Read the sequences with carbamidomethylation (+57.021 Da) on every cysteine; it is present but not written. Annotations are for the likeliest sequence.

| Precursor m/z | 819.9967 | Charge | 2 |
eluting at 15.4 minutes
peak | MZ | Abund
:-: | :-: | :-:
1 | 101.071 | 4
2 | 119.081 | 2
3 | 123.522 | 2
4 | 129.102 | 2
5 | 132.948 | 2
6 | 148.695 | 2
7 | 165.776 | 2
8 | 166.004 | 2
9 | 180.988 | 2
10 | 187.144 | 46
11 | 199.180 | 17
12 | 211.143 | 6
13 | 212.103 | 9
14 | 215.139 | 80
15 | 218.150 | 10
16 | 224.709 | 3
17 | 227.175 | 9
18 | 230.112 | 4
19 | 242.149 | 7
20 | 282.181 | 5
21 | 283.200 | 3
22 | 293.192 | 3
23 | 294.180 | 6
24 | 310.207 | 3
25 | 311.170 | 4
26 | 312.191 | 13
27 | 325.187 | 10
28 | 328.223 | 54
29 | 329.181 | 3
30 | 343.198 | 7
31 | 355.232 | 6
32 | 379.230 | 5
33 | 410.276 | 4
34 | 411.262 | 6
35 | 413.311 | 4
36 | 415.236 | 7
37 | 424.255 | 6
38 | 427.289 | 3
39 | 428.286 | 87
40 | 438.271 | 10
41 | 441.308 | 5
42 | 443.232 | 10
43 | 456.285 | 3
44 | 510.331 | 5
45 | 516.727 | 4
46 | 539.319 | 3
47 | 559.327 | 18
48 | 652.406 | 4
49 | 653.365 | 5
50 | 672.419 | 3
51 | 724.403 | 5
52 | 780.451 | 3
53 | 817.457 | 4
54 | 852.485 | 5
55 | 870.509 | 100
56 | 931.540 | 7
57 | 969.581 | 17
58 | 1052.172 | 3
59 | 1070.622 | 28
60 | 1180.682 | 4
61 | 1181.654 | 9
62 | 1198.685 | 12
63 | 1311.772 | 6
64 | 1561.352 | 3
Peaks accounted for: 101.071 (Q immonium), 129.102 (y1-H2O), 187.144 (a2), 199.180 (internal-II-CO), 211.143 (internal-PL), 212.103 (internal-QT-H2O), 215.139 (b2), 218.150 (y2), 227.175 (internal-II), 230.112 (internal-QT), 242.149 (internal-IQ), 282.181 (internal-PLA), 294.180 (internal-PTL-H2O), 311.170 (internal-QTV-H2O), 312.191 (internal-PTL), 325.187 (internal-IQT-H2O), 328.223 (b3), 329.181 (internal-QTV), 343.198 (internal-IQT), 355.232 (internal-IIQ), 410.276 (y4-H2O), 411.262 (y4-NH3), 413.311 (a4), 428.286 (y4), 441.308 (b4), 443.232 (internal-PTLM), 456.285 (internal-IIQT), 559.327 (y5), 652.406 (b6-H2O), 653.365 (internal-PTLMPL), 870.509 (y8), 969.581 (y9), 1070.622 (y10), 1180.682 (y11-H2O), 1181.654 (y11-NH3), 1198.685 (y11), 1311.772 (y12)
Likeliest peptide: TIIIQTVPTLMPLAK, almost certain, 99%
Modified residues: none; Elemental formula: C76H135N17O20S; Precursor error: -0.1 ppm; Share of listed intensity explained: 86%; Backbone bonds with an ion: 9 of 14; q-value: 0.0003; Precursor neutral mass: 1637.979 Da

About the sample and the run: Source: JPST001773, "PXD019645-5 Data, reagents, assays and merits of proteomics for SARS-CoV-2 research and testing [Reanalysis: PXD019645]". Peptides were produced with trypsin as the protease. Instrument | Orbitrap Fusion Lumos.